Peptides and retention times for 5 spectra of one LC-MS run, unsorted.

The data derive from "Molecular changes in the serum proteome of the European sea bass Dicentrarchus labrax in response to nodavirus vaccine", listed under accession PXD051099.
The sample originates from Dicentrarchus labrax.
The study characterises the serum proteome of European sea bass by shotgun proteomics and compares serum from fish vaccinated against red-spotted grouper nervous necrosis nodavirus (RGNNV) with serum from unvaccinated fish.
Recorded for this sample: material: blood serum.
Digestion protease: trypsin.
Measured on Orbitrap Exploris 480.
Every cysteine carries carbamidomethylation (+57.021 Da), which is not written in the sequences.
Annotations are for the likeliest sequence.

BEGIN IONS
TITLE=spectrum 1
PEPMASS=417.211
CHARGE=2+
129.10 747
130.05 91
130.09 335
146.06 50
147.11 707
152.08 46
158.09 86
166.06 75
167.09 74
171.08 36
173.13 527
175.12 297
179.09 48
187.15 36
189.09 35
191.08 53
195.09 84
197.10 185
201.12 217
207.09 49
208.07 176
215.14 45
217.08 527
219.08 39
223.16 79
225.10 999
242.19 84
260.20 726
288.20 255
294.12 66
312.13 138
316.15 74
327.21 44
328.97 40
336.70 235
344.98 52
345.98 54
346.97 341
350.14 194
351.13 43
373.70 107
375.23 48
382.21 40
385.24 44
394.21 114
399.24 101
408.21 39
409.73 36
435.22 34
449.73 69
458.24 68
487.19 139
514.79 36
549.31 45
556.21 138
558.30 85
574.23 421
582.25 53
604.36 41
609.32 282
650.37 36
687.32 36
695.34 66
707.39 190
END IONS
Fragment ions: 129.10 y1-H2O | 130.09 y1-NH3 | 147.11 y1 | 197.10 a2 | 207.09 b2-H2O | 225.10 b2 | 242.19 y2-H2O | 260.20 y2 | 294.12 b3-H2O | 312.13 b3 | 350.14 int. SFD | 373.70 y6++ | 375.23 y3 | 487.19 int. HSFD | 556.21 b5-H2O | 574.23 b5 | 609.32 y5
Candidate: SHSFDIK (very strong, 99%)
tR = 23.1 min

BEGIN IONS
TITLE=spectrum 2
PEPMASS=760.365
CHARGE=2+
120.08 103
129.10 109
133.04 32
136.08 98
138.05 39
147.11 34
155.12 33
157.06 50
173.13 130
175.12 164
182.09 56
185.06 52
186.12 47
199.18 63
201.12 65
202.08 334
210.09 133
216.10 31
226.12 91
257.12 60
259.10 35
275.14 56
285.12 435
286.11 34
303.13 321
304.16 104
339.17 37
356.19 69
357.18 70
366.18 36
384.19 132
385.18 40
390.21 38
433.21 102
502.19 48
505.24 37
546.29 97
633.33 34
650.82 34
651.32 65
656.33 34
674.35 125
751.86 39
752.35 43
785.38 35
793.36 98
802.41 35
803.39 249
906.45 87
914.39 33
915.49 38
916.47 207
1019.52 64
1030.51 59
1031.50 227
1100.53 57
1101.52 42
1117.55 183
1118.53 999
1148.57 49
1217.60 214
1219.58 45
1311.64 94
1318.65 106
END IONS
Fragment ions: 173.13 int. TV-CO | 175.12 y1 | 185.06 b2-NH3 | 201.12 int. TV | 202.08 b2 | 216.10 int. NT | 275.14 a3 | 285.12 b3-H2O | 286.11 b3-NH3 | 303.13 b3 | 304.16 y2 | 384.19 b4-H2O | 433.21 y3 | 546.29 y4 | 650.82 y11-H2O++ | 651.32 y11-NH3++ | 674.35 y5 | 785.38 y6-H2O | 803.39 y6 | 916.47 y7 | 1031.50 y8 | 1100.53 y9-H2O | 1118.53 y9 | 1217.60 y10 | 1318.65 y11
Candidate: SNTVSDLQ(deam)QLEER (very strong, 98%)
tR = 56.2 min

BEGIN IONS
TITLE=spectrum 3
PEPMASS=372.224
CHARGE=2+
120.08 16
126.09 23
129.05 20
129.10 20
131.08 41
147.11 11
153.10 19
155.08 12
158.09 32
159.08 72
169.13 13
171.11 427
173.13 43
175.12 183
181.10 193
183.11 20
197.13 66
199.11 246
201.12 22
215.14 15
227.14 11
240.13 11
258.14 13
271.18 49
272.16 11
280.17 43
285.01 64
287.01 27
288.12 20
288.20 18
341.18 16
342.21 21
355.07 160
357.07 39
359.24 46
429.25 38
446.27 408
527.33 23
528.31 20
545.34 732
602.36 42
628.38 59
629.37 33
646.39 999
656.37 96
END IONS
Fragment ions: 131.08 int. SA-CO | 158.09 y1-NH3 | 159.08 int. SA | 171.11 a2 | 173.13 int. TV-CO | 175.12 y1 | 181.10 b2-H2O | 183.11 int. TV-H2O | 199.11 b2 | 201.12 int. TV | 240.13 int. VSA-H2O | 258.14 int. VSA | 271.18 y2-NH3 | 280.17 b3-H2O | 288.20 y2 | 342.21 y3-NH3 | 359.24 y3 | 429.25 y4-NH3 | 446.27 y4 | 527.33 y5-H2O | 528.31 y5-NH3 | 545.34 y5 | 628.38 y6-H2O | 646.39 y6
Candidate: PTVSALR (very strong, 99%)
tR = 36.9 min

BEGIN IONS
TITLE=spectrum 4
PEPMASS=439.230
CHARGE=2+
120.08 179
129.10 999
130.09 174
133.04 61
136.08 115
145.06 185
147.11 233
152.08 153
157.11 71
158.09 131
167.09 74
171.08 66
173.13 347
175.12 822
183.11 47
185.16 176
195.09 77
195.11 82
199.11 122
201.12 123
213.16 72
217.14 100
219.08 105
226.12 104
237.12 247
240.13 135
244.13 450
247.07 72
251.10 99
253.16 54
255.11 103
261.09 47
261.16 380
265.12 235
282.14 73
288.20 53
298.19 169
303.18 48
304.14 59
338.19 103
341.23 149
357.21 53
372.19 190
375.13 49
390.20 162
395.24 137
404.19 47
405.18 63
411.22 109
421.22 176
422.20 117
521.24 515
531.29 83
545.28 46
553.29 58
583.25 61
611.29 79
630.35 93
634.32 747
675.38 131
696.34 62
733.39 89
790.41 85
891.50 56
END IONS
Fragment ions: 129.10 y1-H2O | 130.09 y1-NH3 | 145.06 b2 | 147.11 y1 | 226.12 b3-H2O | 244.13 b3 | 261.16 y2 | 357.21 b4 | 372.19 y3-H2O | 390.20 y3 | 521.24 y4 | 634.32 y5 | 733.39 y6 | 790.41 y7
Candidate: SGVLMENK (strong, 90%)
tR = 23.8 min

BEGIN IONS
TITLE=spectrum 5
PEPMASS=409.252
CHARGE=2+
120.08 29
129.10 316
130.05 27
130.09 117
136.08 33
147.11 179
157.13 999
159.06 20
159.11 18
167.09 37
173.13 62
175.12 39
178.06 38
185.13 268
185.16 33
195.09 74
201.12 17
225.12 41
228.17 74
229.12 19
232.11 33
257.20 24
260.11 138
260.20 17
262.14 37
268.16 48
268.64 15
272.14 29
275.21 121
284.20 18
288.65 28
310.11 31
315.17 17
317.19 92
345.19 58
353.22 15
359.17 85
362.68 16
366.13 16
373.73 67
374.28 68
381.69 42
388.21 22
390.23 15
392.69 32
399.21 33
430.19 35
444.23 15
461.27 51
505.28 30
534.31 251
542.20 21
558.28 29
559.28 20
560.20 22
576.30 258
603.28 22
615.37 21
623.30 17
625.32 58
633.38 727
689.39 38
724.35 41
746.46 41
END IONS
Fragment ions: 129.10 y1-H2O | 130.09 y1-NH3 | 147.11 y1 | 157.13 a2 | 185.13 b2 | 228.17 int. VK | 232.11 int. VC-CO | 257.20 y2-H2O | 260.11 int. VC | 275.21 y2 | 284.20 b3 | 317.19 y5++ | 359.17 int. VCV | 373.73 y6++ | 374.28 y3 | 444.23 b4 | 534.31 y4 | 633.38 y5 | 746.46 y6
Candidate: AIVCVKK (very strong, 99%)
tR = 17.2 min